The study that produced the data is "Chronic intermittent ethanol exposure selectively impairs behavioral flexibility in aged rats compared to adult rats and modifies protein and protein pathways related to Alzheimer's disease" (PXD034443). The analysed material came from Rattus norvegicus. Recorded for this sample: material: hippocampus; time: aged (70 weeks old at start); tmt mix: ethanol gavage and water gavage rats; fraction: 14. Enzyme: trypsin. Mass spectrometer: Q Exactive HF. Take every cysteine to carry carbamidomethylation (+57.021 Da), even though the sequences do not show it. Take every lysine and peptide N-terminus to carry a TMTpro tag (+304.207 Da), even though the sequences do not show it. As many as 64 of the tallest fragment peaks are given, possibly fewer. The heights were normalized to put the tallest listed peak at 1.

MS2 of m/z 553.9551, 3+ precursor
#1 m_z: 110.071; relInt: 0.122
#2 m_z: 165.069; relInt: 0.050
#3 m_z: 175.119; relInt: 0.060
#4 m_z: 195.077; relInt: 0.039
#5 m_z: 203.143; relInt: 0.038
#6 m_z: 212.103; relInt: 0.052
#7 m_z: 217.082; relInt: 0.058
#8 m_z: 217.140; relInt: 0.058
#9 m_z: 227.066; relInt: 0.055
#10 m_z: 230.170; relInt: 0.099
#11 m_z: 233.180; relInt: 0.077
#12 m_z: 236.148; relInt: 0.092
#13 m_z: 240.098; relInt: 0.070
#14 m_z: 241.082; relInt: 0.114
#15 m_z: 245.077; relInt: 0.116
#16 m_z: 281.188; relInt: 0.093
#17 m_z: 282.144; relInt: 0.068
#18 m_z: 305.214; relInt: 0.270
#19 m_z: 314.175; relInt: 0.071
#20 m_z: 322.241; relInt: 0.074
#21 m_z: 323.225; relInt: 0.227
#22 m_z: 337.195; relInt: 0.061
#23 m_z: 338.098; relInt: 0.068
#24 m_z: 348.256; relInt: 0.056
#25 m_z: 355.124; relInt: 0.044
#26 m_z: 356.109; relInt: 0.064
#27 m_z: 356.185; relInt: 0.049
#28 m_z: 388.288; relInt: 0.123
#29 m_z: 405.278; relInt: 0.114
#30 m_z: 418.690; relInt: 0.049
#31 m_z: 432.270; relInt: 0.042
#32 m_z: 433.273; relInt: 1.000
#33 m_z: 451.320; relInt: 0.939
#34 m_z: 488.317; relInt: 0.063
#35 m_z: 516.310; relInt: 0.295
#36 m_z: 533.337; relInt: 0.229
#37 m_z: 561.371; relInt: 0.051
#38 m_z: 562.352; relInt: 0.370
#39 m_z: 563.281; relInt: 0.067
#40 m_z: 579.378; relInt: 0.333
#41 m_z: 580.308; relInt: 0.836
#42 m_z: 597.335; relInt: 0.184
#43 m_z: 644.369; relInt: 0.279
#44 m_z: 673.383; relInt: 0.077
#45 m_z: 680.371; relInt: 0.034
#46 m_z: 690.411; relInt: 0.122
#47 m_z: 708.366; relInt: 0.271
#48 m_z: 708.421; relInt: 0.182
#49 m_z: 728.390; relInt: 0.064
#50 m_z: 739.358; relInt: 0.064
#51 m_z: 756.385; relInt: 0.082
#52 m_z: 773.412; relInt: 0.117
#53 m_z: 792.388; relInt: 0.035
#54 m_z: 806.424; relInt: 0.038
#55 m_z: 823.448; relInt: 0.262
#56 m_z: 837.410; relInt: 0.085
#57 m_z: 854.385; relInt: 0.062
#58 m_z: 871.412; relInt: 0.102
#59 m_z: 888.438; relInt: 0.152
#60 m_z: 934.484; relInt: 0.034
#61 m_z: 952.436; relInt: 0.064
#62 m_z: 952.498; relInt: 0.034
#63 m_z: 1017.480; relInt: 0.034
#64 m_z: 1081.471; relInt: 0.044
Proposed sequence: QM(ox)QEDEQK
How sure: firm
Competing matches: -
Elemental formula: C56[13C]14H116N14[15N]4O25S
Calculated monoisotopic mass: 1658.8431 Da
Error: +0.2 ppm
Matched intensity: 68%
Backbone bonds with an ion: 7 of 7
From protein: Paralemmin-1 (Palm, Q920Q0)
Position in protein: 73-80
Stretches of unproven order: none
Ion assignments: internal ED-CO 217.082, internal ED-H2O 227.066, internal ED 245.077, tag ion 305.214, a1 405.278, b1 433.273, y1 451.320, b2-CH4SO 516.310, y2-H2O 561.371, y2-NH3 562.352, b2-NH3 563.281, y2 579.378, b2 580.308, b3-CH4SO 644.369, a3 680.371, y3-H2O 690.411, b3 708.366, y3 708.421, b4-CH4SO 773.412, y4-NH3 806.424, y4 823.448, b4 837.410, b5-CH4SO 888.438, y5-H2O 934.484, b5 952.436, y5 952.498, b6-CH4SO 1017.480, b6 1081.471